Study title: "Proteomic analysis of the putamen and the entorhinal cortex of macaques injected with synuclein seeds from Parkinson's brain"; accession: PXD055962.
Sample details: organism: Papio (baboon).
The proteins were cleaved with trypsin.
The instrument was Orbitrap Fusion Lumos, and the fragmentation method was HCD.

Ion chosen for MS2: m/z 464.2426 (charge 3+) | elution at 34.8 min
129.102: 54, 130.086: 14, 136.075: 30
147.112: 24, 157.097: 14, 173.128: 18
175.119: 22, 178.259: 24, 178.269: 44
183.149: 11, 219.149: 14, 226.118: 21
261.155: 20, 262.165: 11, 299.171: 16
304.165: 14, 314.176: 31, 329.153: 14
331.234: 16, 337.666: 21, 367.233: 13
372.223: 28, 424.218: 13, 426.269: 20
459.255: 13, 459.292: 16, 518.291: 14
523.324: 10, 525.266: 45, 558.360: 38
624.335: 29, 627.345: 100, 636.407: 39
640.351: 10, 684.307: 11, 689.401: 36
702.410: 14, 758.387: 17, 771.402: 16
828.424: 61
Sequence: YSHNSLMVQAIK, high, 90%
PTMs: none; Chemical formula: C61H99N17O18S; Theoretical neutral mass: 1389.7075 Da; Bond coverage: 5 of 11; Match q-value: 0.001
Annotated peaks: y1-H2O 129.102 | y1-NH3 130.086 | imm(Y) 136.075 | y1 147.112 | y3 331.234 | y4 459.292 | y5 558.360 | b6-H2O 684.307 | y6 689.401